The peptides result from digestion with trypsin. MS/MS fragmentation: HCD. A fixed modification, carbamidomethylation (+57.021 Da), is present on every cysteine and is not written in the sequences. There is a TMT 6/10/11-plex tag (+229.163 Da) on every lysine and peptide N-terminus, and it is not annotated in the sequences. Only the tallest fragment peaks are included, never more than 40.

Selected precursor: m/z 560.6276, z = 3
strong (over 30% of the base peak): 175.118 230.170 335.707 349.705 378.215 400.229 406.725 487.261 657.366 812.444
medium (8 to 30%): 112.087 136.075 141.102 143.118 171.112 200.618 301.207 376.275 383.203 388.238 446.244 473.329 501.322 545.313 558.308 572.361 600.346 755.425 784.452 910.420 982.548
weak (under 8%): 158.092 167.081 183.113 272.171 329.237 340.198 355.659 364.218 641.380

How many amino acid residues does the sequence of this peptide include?
Residue count: 16.

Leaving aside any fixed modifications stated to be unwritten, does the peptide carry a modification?
Yes, it has phosphorylation on S5.

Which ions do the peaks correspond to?
175.118 is y1 +R, 400.229 is y4 +PAG, 200.618 is y4 2+, 487.261 is y5 +S, 600.346 is y6 +L, 657.366 is y7 +G, 301.207 is b1 +A, 388.238 is b2 +S, 501.322 is b3 +L, 572.361 is b4 +A, 910.420 is b8, 158.092 is y1-NH3, 383.203 is y4-NH3, 641.380 is b5-H3PO4, 755.425 is b7-H3PO4, 812.444 is b8-H3PO4, 982.548 is b10-H3PO4, 473.329 is a3, 143.118 is int(GL-CO), 171.112 is int(GL), 112.087 is immonium R-NH3, 230.170 is cleaved tag

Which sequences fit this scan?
{"ASLAS(ph)GGGLGLSPAGR": 0.99}